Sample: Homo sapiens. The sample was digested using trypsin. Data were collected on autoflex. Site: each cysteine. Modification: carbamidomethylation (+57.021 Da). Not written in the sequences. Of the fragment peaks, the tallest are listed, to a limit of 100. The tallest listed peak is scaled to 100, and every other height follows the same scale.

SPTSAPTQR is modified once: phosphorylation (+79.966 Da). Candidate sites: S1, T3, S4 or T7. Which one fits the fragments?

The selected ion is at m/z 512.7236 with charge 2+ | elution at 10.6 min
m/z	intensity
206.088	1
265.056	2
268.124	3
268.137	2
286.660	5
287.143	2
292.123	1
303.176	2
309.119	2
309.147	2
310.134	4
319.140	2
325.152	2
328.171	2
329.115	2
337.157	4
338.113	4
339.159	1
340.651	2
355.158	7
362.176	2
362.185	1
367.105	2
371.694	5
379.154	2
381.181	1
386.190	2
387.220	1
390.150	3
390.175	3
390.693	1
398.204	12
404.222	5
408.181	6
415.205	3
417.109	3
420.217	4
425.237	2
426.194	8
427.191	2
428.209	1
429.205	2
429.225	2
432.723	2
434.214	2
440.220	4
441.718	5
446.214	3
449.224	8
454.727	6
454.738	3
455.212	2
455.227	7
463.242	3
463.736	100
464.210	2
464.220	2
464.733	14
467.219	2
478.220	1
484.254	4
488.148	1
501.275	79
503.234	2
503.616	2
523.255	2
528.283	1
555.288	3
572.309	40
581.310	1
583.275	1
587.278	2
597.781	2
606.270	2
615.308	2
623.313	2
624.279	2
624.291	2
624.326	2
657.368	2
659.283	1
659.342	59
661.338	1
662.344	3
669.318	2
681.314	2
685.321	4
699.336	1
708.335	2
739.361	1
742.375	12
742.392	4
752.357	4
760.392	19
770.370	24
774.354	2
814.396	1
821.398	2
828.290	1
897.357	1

Take b2 at 265.056, y8^2 at 429.225 and y7 at 760.392: this evidence fits S1 and not T3. b2 at 265.056, y6 at 659.342 and y7 at 760.392 will fit S1 but will not fit S4. Looking at y4 at 501.275, y5 at 572.309 and y6 at 659.342, the match is with S1, not with T7. The modified residue is S1: S(+79.97)PTSAPTQR.

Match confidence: 0.99
Fragment ions:
b2: 265.056
b3-98: 268.124
y5^2: 286.660
y2: 303.176
a3: 338.113
b4-98: 355.158
y7-18^2: 371.694
int APTQ: 398.204
y3: 404.222
y8-18^2: 420.217
b5-98: 426.194
y8^2: 429.225
prec-98^2: 463.736
y4-17: 484.254
y4: 501.275
y5-17: 555.288
y5: 572.309
b7-98: 624.291
y6: 659.342
y7-18: 742.375
b8-98: 752.357
y7: 760.392